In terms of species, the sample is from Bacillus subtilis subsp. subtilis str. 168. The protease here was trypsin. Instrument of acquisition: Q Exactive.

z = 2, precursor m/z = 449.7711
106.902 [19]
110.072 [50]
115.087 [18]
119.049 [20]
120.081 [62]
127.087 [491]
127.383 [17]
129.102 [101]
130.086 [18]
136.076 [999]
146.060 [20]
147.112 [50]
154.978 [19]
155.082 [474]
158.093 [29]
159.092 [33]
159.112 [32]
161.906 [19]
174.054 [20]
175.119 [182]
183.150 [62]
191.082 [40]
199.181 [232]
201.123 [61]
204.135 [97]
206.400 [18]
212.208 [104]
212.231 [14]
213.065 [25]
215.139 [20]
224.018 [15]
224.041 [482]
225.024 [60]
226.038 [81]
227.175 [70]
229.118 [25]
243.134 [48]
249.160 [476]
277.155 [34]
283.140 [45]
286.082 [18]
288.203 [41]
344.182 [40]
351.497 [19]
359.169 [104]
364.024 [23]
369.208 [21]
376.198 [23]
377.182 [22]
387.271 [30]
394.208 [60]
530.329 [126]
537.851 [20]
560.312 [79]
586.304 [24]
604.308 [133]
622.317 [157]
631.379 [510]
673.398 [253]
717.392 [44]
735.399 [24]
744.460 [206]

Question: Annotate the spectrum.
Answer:
175.119 → y1
288.203 → y2
387.271 → y3
530.329 → y4
631.379 → y5
744.460 → y6
155.082 → b2
158.093 → y1-17
127.087 → a2
344.182 → internal-TE[Methyl]V

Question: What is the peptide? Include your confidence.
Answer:
* GPITE[Methyl]VLR (90%)

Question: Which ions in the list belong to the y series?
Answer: y1, y2, y3, y4, y5 and y6.

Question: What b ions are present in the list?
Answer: b2.